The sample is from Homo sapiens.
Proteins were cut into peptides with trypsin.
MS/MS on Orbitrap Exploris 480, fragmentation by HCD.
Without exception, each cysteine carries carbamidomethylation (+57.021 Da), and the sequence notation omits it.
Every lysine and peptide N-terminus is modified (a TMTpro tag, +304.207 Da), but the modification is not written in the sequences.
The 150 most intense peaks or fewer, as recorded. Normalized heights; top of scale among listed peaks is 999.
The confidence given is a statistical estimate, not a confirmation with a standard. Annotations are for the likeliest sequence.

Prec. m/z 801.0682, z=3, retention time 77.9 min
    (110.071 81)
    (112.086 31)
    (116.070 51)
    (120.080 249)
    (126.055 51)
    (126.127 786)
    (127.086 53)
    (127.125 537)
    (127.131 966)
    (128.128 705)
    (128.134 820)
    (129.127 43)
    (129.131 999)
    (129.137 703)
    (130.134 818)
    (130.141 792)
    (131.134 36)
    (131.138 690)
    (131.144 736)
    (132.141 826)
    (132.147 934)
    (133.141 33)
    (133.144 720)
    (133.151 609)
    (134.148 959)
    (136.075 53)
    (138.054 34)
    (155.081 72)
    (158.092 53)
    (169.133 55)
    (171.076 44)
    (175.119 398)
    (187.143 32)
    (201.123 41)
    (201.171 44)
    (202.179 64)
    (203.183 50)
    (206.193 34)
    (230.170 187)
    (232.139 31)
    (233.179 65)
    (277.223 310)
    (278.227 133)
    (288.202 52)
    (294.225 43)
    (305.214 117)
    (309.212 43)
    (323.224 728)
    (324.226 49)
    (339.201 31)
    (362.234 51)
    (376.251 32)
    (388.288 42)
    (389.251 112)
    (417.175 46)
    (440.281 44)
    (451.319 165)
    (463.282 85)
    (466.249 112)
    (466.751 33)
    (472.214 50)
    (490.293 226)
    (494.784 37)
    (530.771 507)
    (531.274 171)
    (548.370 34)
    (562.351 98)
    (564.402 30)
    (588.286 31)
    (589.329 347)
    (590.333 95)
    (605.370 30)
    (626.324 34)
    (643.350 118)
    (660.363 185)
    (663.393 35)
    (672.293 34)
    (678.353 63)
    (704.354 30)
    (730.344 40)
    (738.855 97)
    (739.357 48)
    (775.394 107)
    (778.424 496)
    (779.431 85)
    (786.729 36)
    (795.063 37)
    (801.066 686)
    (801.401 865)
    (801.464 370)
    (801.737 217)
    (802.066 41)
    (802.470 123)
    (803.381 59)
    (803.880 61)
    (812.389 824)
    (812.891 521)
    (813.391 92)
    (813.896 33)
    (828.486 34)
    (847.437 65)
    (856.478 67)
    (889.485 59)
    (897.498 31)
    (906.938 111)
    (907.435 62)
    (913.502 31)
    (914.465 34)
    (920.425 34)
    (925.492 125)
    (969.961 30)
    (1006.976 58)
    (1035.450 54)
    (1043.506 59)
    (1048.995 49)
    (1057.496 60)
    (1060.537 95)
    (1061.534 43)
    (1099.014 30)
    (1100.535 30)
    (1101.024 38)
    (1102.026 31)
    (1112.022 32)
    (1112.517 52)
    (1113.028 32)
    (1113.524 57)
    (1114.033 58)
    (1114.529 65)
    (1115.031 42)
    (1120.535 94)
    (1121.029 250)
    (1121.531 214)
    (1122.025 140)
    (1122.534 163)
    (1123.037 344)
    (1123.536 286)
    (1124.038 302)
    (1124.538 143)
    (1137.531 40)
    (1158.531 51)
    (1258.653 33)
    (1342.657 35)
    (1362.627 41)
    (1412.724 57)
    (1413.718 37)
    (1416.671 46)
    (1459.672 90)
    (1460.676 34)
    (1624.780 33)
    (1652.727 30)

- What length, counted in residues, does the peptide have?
  It contains 19 residues.

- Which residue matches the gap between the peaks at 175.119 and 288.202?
  The gap is 113.083, which matches leucine or isoleucine (L/I), residue mass 113.084.

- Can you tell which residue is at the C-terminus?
  It is arginine (R).

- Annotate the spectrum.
  - 175.119: y1+
- 288.202: y2+
- 389.251: y3+
- 589.329: y5+
- 704.354: y6+
- 775.394: y7+
- 466.249: y8++
- 1060.537: y9+
- 530.771: y9++
- 588.286: y10++
- 738.855: y13++
- 812.389: y14++
- 920.425: y16++
- 969.961: y17++
- 362.234: b1+
- 463.282: b2+
- 562.351: b3+
- 663.393: b4+
- 778.424: b5+
- 925.492: b6+
- 906.938: b14++
- 1006.976: b16++
- 1057.496: b17++
- 158.092: y1-NH3+
- 914.465: y8-NH3+
- 1043.506: y9-NH3+
- 1158.531: y10-NH3+
- 1362.627: y12-NH3+
- 1459.672: y13-NH3+
- 730.344: y13-NH3++
- 803.381: y14-H2O++
- 1048.995: b17-NH3++
- 897.498: a6+
- 795.063: precursor-H2O+++
- 801.066: precursor+++
- 127.086: int(PG-CO)
- 155.081: int(PG)
- 201.123: int(TV)
- 417.175: int(DFPG)
- 472.214: int(DERA)
- 112.086: immonium R-NH3
- 120.080: immonium F
- 305.214: tag ion
- 126.127: tag reporter
- 127.125: tag reporter
- 127.131: tag reporter
- 128.128: tag reporter
- 128.134: tag reporter
- 129.127: tag reporter
- 129.131: tag reporter
- 129.137: tag reporter
- 130.134: tag reporter
- 130.141: tag reporter
- 131.134: tag reporter
- 131.138: tag reporter
- 131.144: tag reporter
- 132.141: tag reporter
- 132.147: tag reporter
- 133.141: tag reporter
- 133.144: tag reporter
- 133.151: tag reporter
- 134.148: tag reporter
- 466.751: y8++ isotope
- 531.274: y9++ isotope
- 590.333: y5+ isotope
- 739.357: y13++ isotope
- 779.431: b5+ isotope
- 801.401: precursor+++ isotope
- 801.737: precursor+++ 2nd isotope
- 802.066: precursor+++ 3rd isotope
- 803.880: y14-H2O++ isotope
- 812.891: y14++ isotope
- 813.391: y14++ 2nd isotope
- 813.896: y14++ 3rd isotope
- 907.435: b14++ isotope
- 1061.534: y9+ isotope
- 1460.676: y13-NH3+ isotope

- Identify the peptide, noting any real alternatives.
  GTVTDFPGFDERADAETLR (high)

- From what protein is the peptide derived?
  Annexin A5 (ANXA5, P08758), residues 7 to 25.

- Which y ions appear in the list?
  y1, y2, y3, y5, y6, y7, y8, y9, y10, y13, y14, y16 and y17.

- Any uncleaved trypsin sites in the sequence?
  1 in total, after R12.